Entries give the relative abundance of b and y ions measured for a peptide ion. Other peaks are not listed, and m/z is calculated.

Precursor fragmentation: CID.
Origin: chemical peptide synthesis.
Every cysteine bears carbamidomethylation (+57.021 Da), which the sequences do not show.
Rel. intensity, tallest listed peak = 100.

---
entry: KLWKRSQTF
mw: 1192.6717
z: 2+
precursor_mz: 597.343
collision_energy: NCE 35
productMz: [242.1863, 267.1339, 383.7140, 395.1925, 400.2505, 428.2656, 464.2798, 476.7536, 514.8036, 533.2957, 556.3606, 638.3256, 712.4617, 766.4206, 799.4937, 927.5523, 952.4999, 1065.5840]
i: [8, 10, 3, 10, 3, 12, 40, 33, 100, 59, 51, 33, 6, 43, 15, 14, 89, 39]
assignment: ["b2", "y2", "y6^2", "y3", "b6^2", "b3", "b7^2", "y7^2", "b8^2", "y8^2", "b4", "y5", "b5", "y6", "b6", "b7", "y7", "y8"]

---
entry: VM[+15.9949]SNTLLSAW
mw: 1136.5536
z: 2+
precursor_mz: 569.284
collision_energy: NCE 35
productMz: [205.0972, 247.1111, 276.1343, 334.1431, 363.1663, 448.1860, 476.2504, 549.2337, 589.3344, 662.3178, 690.3821, 775.4019, 804.4250, 862.4339, 891.4570, 933.4710, 1038.4924]
i: [100, 3, 15, 5, 36, 7, 48, 13, 9, 30, 7, 42, 5, 10, 5, 93, 1]
assignment: ["y1", "b2", "y2", "b3", "y3", "b4", "y4", "b5", "y5", "b6", "y6", "b7", "y7", "b8", "y8", "b9", "y9"]

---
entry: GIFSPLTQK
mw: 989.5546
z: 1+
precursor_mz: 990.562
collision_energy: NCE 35
productMz: [275.1714, 318.1812, 376.2191, 405.2133, 489.3031, 502.2660, 586.3559, 615.3501, 673.3879, 716.3978, 820.4564, 844.4564, 933.5404]
i: [1, 1, 22, 4, 2, 3, 100, 8, 38, 17, 30, 18, 1]
assignment: ["y2", "b3", "y3", "b4", "y4", "b5", "y5", "b6", "y6", "b7", "y7", "b8", "y8"]